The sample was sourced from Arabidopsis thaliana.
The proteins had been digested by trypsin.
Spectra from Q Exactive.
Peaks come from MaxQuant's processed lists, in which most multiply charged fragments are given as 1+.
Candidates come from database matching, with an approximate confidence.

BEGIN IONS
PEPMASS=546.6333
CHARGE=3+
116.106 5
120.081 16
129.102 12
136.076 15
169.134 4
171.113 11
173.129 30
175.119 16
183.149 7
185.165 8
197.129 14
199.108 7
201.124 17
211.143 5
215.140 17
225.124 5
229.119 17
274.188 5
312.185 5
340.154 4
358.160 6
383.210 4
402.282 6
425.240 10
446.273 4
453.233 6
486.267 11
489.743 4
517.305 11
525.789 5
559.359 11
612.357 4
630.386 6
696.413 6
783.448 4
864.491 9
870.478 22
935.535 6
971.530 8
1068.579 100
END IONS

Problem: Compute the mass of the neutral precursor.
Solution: Take the m/z, subtract 1.00728, multiply what remains by 3, and you get 1636.878 Da.

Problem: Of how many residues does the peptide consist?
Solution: A total of 15 residues.

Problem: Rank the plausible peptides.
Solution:
* ELDLVPTSSHLSLAR (secure, 99%)

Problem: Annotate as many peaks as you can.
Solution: 169.134 [VP-CO internal]; 171.113 [PT-CO internal]; 173.129 [LS-CO internal]; 175.119 [y1]; 197.129 [VP internal]; 199.108 [PT internal]; 201.124 [LS internal]; 215.140 [a2]; 225.124 [b2-H2O]; 229.119 [LD internal]; 340.154 [b3-H2O]; 358.160 [b3]; 425.240 [DLVP internal]; 446.273 [y4]; 453.233 [b4-H2O]; 486.267 [y9++]; 525.789 [y10-H2O++]; 559.359 [y5]; 696.413 [y6]; 783.448 [y7]; 870.478 [y8]; 971.530 [y9]; 1068.579 [y10]

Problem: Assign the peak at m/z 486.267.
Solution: You are looking at y9++ at m/z 486.267, which corresponds to the last 9 residues (TSSHLSLAR), charge 2+.

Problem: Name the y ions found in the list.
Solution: y1, y4, y5, y6, y7, y8, y9 and y10.